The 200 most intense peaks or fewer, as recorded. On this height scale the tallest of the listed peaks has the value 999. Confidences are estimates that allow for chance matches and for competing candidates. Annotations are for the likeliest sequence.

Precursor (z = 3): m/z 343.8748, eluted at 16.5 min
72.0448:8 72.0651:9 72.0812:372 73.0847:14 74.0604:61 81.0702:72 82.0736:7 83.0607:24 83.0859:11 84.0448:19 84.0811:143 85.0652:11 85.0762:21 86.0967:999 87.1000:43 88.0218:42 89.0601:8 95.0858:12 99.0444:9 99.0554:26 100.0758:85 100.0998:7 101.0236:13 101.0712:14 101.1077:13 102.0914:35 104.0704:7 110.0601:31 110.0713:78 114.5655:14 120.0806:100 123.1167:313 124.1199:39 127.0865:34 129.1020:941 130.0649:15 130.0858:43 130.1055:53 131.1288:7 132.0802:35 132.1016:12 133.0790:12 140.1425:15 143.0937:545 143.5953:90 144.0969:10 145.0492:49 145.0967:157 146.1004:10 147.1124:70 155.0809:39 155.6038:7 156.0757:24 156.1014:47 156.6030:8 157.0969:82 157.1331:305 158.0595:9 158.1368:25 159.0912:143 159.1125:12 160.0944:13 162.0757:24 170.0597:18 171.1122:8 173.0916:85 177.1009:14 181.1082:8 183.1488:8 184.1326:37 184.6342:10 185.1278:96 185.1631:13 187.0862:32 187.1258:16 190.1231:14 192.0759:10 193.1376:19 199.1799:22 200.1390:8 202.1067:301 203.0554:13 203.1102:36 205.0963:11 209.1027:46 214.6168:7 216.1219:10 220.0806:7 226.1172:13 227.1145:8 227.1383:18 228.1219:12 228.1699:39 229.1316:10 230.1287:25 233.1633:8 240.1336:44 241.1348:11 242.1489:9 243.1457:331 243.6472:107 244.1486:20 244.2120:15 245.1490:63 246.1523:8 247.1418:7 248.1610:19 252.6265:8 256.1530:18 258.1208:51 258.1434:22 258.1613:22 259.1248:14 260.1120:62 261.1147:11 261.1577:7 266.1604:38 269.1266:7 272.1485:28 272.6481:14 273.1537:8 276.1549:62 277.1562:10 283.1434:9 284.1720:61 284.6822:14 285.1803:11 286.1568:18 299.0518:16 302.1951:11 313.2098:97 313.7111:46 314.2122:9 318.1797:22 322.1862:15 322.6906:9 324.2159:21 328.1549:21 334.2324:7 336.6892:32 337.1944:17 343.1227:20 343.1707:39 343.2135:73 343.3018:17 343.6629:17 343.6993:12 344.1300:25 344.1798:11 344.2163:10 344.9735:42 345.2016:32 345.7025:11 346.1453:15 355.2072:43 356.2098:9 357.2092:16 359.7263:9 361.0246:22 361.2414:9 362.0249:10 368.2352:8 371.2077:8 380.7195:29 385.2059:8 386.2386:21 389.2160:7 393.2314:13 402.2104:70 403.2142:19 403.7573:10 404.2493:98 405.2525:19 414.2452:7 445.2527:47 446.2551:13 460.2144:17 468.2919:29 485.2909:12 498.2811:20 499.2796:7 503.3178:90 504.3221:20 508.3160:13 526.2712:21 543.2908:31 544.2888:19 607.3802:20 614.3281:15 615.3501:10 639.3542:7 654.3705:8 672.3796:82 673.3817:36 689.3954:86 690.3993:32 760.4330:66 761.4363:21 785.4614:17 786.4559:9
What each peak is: 86.0967 is Imm-L/I | 129.1020 is a2+ | 72.0812 is Imm-V | 157.1331 is internal-LA-CO | 84.0811 is Imm-K-NH3 | 159.0912 is Imm-W | 404.2493 is y3+ | 185.1278 is internal-LA | 503.3178 is y4+ | 689.3954 is y5+ | 157.0969 is b2+ | 147.1124 is y1+ | 760.4330 is y6+ | 276.1549 is y2+ | 74.0604 is y1++ | 130.1055 is a2+ iso1 | 258.1208 is internal-AW | 130.0858 is y1-NH3+ | 87.1000 is Imm-L/I iso1 | 228.1699 is internal-VK | 336.6892 is y5-NH3++ | 690.3993 is y5+ iso1 | 543.2908 is internal-WVKE | 380.7195 is y6++ | 230.1287 is internal-AW-CO | 158.1368 is internal-LA-CO iso1 | 258.1434 is y2-H2O+ | 258.1613 is internal-WV-CO | 386.2386 is y3-H2O+ | 761.4363 is y6+ iso1 | 504.3221 is y4+ iso1 | 405.2525 is y3+ iso1 | 544.2888 is internal-WVKE iso1 | 84.0448 is Imm-E-H2O | 286.1568 is internal-WV | 337.1944 is y5-NH3++ iso1 | 357.2092 is internal-VKE | 73.0847 is Imm-V iso1 | 259.1248 is internal-AW iso1 | 101.1077 is Imm-K | 160.0944 is Imm-W iso1 | 277.1562 is y2+ iso1 | 371.2077 is internal-LAW
Proposed sequence: GVLAWVKEK
Estimated probability: 99%
Chemical formula: C49H80N12O12
Mass error: +0.7 ppm
Intensity explained: 46%
Bonds covered: 7 of 8
Protein: Interleukin-32 (IL32, P24001)
Species: Homo sapiens

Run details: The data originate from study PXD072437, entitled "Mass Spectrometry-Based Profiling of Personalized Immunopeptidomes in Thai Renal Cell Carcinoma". The material is from Homo sapiens. Experimental condition: material: kidney tumour tissue; clinical group: renal cell carcinoma; extract: HLA class I immunopeptides (W6/32 immunoprecipitation); fraction: 4. The peptides went into the measurement without being digested by a protease. The spectra were recorded on Q Exactive HF.